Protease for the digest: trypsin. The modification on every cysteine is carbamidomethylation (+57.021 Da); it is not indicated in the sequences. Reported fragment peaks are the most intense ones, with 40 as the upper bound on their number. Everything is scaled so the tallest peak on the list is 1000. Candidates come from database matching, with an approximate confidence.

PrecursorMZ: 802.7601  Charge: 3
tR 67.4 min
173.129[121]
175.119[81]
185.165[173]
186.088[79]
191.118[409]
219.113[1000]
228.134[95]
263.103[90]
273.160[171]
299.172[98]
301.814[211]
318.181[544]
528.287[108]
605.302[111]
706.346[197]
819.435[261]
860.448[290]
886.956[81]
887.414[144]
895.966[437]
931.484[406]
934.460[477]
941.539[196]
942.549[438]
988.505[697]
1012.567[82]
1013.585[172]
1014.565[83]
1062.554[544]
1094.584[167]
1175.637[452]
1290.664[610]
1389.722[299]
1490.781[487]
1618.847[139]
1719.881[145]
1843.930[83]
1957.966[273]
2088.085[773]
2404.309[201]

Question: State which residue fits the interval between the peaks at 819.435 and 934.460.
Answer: The difference is 115.025, which corresponds to aspartate (D), residue mass 115.027.

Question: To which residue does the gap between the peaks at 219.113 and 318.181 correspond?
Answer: The match is valine (V): gap 99.068, residue mass 99.068.

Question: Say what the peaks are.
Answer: y1 (175.119), y5 (605.302), y6 (706.346), y7 (819.435), y8 (934.460), y9 (1062.554), y10 (1175.637), y11 (1290.664), y12 (1389.722), y13 (1490.781), y14 (1618.847), y15 (1719.881), y15++ (860.448), y16++ (895.966), y17++ (931.484), y18++ (988.505), y20++ (1094.584), b2 (219.113), b3 (318.181), y16-H2O++ (886.956), b5-NH3 (528.287), a2 (191.118), NA internal (186.088), LN internal (228.134), LNA internal (299.172)

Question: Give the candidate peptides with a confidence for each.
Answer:
1. FAVLNAATQTVDIKDLTNNTTR, 0.99